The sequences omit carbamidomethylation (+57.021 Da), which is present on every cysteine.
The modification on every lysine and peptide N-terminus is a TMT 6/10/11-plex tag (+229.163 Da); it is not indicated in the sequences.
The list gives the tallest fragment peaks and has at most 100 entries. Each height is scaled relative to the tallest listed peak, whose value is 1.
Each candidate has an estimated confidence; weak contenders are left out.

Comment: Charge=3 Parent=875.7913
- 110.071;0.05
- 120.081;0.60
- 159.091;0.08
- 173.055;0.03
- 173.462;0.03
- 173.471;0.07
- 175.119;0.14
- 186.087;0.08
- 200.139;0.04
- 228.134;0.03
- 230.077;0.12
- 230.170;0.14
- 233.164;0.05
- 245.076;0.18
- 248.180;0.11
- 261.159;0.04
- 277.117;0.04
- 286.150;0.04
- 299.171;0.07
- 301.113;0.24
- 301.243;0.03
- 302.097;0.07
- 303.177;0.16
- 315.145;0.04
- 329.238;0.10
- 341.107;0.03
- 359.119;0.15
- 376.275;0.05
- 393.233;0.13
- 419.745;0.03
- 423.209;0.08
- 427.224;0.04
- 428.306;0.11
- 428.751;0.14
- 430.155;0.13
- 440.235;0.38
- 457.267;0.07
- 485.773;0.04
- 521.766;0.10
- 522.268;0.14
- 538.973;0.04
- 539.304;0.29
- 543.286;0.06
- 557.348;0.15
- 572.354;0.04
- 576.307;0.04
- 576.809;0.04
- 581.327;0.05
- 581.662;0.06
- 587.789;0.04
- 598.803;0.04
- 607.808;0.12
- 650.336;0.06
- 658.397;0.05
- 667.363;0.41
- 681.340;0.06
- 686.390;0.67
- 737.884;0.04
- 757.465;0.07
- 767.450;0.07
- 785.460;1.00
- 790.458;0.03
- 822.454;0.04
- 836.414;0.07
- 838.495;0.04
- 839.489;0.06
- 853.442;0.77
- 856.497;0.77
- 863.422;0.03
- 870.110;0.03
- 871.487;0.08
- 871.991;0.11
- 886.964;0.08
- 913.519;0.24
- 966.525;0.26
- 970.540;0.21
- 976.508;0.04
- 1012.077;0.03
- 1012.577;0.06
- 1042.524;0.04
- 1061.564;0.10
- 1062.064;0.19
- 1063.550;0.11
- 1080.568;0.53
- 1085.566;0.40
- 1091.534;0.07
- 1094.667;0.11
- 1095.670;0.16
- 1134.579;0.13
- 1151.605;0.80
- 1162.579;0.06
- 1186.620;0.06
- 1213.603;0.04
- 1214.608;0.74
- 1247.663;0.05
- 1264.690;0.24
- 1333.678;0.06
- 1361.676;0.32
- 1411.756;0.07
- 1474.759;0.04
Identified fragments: 110.071: imm. H, 120.081: imm. F, 159.091: imm. W, 173.055: internal GD, 175.119: y1, 186.087: internal AN, 200.139: internal NL-CO, 228.134: internal NL, 230.077: internal GGD, 230.170: cleaved tag, 233.164: internal FI-CO, 245.076: internal DE, 261.159: internal FI, 277.117: internal EF, 286.150: y2-NH3, 299.171: internal IAN, 301.113: internal AGGD, 301.243: a1, 302.097: internal GDE, 303.177: y2, 315.145: internal WQ, 329.238: b1, 359.119: internal GGDE, 423.209: y3-NH3, 427.224: y6^2+, 428.306: b2, 440.235: y3, 539.304: y4, 557.348: b3, 576.307: y9^2+, 576.809: y9^2+ 13C, 650.336: y5-NH3, 658.397: a4, 667.363: y5, 686.390: b4, 757.465: a5, 767.450: b5-H2O, 785.460: b5, 836.414: y6-NH3, 853.442: y6, 856.497: b6, 870.110: p-NH3^3+, 913.519: b7, 966.525: y7, 970.540: b8, 1063.550: y8-NH3, 1080.568: y8, 1085.566: b9, 1134.579: y9-NH3, 1151.605: y9, 1186.620: a10, 1214.608: b10, 1247.663: y10-NH3, 1264.690: y10, 1333.678: a11, 1361.676: b11, 1411.756: y11, 1474.759: b12
Peptide: VVEEVAGGDEFIANLWQVHQR
Reliability: 0.99
Other contenders: none
Precursor error: -1.1 ppm
Intensity explained: 80%
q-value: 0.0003
Order taken from the database: none

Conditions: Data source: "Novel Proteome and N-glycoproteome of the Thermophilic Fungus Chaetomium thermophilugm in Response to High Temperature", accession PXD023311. Sample organism: Thermochaetoides thermophila. Sample conditions: strain: CGMCC 3.17990; material: mycelium; medium: CCM medium; time: 3 days growth; temperature: 30, 50 and 55 °C mixed in one TMT set; fraction: 18. Cleaved with trypsin. Fragment spectra were generated by HCD and measured on Q Exactive Plus.